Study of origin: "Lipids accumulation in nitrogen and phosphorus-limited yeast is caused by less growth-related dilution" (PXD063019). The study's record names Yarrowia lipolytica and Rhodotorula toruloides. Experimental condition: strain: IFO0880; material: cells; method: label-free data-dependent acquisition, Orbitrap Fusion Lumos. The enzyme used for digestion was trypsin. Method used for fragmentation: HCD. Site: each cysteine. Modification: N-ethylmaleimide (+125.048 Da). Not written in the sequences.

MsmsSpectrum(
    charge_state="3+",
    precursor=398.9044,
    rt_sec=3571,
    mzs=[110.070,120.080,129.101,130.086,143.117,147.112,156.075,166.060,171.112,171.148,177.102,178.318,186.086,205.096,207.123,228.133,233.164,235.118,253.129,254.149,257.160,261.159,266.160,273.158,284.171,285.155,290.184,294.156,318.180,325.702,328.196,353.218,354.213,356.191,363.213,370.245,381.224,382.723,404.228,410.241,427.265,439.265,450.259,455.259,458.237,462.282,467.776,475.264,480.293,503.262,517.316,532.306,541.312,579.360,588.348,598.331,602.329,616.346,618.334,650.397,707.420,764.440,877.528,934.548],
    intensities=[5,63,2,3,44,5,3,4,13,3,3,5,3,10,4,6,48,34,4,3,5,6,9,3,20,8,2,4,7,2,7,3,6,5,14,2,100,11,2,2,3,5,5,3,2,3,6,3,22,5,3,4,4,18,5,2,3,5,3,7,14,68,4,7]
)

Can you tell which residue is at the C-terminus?
Lysine [K].

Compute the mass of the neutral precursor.
(m/z − 1.00728) × 3 = 1193.691 Da.

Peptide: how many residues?
Residue count: 12.

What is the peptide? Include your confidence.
{"LFGLGGAVVPHK": "99%"}

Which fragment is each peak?
381.224 (y3) | 764.440 (y8) | 120.080 (F immonium) | 233.164 (a2) | 143.117 (int. GL-28) | 235.118 (int. PH) | 480.293 (y4) | 284.171 (y2) | 579.360 (y5) | 707.420 (y7) | 363.213 (y3-18) | 171.112 (int. GL) | 382.723 (y8(2+)) | 205.096 (int. FG) | 266.160 (y2-18) | 285.155 (int. GLGG) | 650.397 (y6) | 934.548 (y10) | 318.180 (b3) | 467.776 (y10(2+)) | 261.159 (b2) | 228.133 (int. GLG) | 354.213 (y7(2+)) | 588.348 (a7) | 110.070 (H immonium) | 147.112 (y1) | 439.265 (y9(2+)) | 616.346 (b7) | 207.123 (int. PH-28) | 877.528 (y9) | 541.312 (y11(2+)) | 177.102 (int. FG-28) | 186.086 (int. GGA) | 462.282 (y4-18) | 130.086 (y1-17) | 290.184 (y5(2+)) | 325.702 (y6(2+)) | 598.331 (b7-18) | 129.101 (y1-18)

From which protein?
BY PROTMAP: gi|647403498|emb|CDR49612.1| RHTO0S28e01662g1_1 [Rhodosporidium toruloides] (FGENESH: predicted gene_5.199, A0A0K3CD26, Rhodotorula toruloides), residues 259 to 270; number of other genes with the same peptide: 3.

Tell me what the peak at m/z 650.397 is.
What appears at m/z 650.397 is y6, namely the last 6 residues (AVVPHK), charge 1+.

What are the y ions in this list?
y1, y2, y3, y4, y5, y6, y7, y8, y9, y10 and y11.